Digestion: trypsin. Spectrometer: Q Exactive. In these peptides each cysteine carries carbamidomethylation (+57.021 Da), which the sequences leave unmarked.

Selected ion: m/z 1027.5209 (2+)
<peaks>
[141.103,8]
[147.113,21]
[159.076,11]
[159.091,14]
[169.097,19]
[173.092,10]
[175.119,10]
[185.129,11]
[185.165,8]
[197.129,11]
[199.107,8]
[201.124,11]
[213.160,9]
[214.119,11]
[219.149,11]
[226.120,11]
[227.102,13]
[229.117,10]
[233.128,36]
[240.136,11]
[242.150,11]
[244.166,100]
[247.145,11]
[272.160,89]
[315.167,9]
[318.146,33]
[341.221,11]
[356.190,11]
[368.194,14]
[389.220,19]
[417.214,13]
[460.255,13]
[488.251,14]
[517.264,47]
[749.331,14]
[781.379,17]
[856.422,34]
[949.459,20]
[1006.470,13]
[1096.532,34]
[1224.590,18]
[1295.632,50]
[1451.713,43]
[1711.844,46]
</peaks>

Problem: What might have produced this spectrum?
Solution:
* TGLAPYGVAQFQDDSFLPK (confident)

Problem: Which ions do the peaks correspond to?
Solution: internal-AP-CO 141.103, y1 147.113, b2 159.076, internal-AP 169.097, internal-LA 185.129, internal-GLA 242.150, y2 244.166, b3 272.160, internal-PYG 318.146, internal-GVAQ 356.190, internal-PYGV 417.214, internal-PYGVA 488.251, y15^2+ 856.422, y8 949.459, y9 1096.532, y10 1224.590, y11 1295.632, y13 1451.713, y15 1711.844

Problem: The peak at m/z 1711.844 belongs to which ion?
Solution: m/z 1711.844 is identified as y15, representing the last 15 residues (PYGVAQFQDDSFLPK), charge 1+.

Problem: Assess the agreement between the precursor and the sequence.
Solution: Calculation gives m/z 1027.5151, hence an error of +5.6 ppm.

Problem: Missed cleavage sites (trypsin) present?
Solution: No missed cleavages.

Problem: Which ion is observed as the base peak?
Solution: The peak at m/z 244.166 is y2: the last 2 residues (PK), charge 1+.